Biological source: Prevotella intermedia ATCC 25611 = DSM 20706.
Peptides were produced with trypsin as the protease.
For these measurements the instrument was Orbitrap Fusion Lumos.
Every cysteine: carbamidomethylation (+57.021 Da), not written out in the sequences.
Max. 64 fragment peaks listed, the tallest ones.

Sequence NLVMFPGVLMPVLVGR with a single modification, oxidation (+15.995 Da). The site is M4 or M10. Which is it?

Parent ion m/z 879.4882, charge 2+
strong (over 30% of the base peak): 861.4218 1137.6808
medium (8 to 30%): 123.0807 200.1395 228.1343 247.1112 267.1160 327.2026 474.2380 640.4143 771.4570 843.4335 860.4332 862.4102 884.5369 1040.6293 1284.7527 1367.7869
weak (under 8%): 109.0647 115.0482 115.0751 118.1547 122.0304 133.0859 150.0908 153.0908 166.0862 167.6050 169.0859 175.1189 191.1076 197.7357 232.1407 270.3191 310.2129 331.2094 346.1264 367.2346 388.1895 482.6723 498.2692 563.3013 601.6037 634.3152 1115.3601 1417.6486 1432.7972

The ions y8 at 884.5369, y11 at 1137.6808 and y12 at 1284.7527 fit M4 and not M10. M4 carries the modification: NLVM(ox)FPGVLMPVLVGR.

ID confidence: high
Assignments:
y11 1137.6808
y12 1284.7527
b3 327.2026
y13-CH4SO 1367.7869
b2 228.1343
y8 884.5369
a2 200.1395
y6 640.4143
y10 1040.6293
b4 474.2380
y7 771.4570
VM(ox) internal 247.1112
PVL internal 310.2129
y1 175.1189
y2 232.1407
y3 331.2094
PGVL internal 367.2346